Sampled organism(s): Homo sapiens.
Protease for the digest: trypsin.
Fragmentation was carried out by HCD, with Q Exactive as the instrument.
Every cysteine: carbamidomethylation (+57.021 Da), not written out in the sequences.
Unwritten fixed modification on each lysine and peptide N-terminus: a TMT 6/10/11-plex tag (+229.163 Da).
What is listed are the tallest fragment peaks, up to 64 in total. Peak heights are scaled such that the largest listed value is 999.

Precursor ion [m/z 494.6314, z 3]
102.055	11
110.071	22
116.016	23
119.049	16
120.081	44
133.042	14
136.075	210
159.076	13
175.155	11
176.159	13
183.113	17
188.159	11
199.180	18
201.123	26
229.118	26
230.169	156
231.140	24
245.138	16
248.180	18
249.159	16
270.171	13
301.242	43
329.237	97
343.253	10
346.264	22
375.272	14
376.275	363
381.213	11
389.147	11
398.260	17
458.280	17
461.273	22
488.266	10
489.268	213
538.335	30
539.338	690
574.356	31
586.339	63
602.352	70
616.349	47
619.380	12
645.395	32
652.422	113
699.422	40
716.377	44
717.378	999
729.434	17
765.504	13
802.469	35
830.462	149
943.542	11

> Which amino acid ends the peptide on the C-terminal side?
K (lysine).

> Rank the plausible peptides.
VCLDIIYK (confidence 99%)

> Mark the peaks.
133.042 = imm(C(cam)), 136.075 = imm(Y), 201.123 = internal-LD-CO, 229.118 = internal-LD, 230.169 = cleaved tag, 270.171 = y2++, 301.242 = a1, 329.237 = b1, 376.275 = y1, 389.147 = internal-CLD, 461.273 = a2, 489.268 = b2, 539.338 = y2, 574.356 = a3, 602.352 = b3, 652.422 = y3, 717.378 = b4, 765.504 = y4, 802.469 = a5, 830.462 = b5, 943.542 = b6

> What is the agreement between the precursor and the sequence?
Calculated m/z: 494.6316; error: -0.4 ppm.

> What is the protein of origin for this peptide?
DNA-dependent protein kinase catalytic subunit (PRKDC, P78527), residues 2434 to 2441.

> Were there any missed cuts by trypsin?
None present.

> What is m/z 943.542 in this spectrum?
Ion: b6. m/z: 943.542. Corresponds to the first 6 residues (VCLDII), charge 1+.